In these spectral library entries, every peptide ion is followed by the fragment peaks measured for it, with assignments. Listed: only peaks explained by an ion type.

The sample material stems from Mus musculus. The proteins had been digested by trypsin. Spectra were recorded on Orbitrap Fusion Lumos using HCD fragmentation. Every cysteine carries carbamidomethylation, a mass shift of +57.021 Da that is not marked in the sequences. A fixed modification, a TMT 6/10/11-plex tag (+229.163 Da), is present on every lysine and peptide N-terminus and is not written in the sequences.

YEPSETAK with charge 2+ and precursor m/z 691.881
136.08 3 imm Y
230.17 96 whole tag
365.24 21 a1
376.28 41 y1
393.23 37 b1
447.31 16 y2
494.28 29 a2
522.28 73 b2
548.36 22 y3
619.33 5 b3
677.40 8 y4
682.88 14 parent-H2O++
706.37 9 b4
764.44 9 y5
807.41 8 a5
835.40 12 b5
843.48 8 y6-H2O
861.49 100 y6
908.46 3 a6
936.45 14 b6
972.52 11 y7-H2O
979.49 3 a7
990.53 22 y7
1007.49 10 b7
Match confidence: confident, 99%